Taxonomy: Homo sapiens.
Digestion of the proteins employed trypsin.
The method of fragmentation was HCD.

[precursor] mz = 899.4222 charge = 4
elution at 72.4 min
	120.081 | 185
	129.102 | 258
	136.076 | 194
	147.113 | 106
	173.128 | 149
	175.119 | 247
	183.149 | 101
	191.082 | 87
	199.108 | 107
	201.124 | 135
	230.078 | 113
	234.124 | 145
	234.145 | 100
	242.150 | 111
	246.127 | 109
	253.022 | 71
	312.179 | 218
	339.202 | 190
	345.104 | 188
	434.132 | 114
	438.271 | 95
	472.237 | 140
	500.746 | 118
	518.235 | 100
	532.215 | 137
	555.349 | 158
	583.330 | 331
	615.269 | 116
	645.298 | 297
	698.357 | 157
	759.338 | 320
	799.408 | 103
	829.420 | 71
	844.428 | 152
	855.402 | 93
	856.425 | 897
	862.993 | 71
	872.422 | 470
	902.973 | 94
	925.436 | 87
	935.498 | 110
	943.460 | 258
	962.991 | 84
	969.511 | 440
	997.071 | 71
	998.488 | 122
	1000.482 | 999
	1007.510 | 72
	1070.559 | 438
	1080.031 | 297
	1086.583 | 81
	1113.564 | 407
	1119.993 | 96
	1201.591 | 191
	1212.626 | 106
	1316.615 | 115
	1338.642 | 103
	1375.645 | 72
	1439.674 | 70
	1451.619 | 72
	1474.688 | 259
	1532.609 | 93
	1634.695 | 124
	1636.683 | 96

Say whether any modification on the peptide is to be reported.
Yep: carbamylation on the N-terminus and carbamidomethylation on C19.

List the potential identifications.
1. [Carbamyl]-TYSHLNIAGLVGSIDNDFC[Carbamidomethyl]GTDMTIGTDSALHR (99%)

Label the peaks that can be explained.
* 175.119 = y1
* 312.179 = y2
* 583.330 = y5
* 698.357 = y6
* 799.408 = y7
* 856.425 = y8
* 969.511 = y9
* 1070.559 = y10
* 1201.591 = y11
* 1316.615 = y12
* 1474.688 = y14
* 1119.993 = y20^2
* 532.215 = b4
* 645.298 = b5
* 759.338 = b6
* 872.422 = b7
* 943.460 = b8
* 472.237 = b8^2
* 1000.482 = b9
* 500.746 = b9^2
* 1113.564 = b10
* 1212.626 = b11
* 855.402 = b7-NH3
* 925.436 = b8-H2O
* 844.428 = a7
* 173.128 = int. SI-CO
* 201.124 = int. SI
* 230.078 = int. DN
* 242.150 = int. IAG
* 345.104 = int. DND
* 434.132 = int. C[Carbamidomethyl]GTD
* 120.081 = imm(F)
* 136.076 = imm(Y)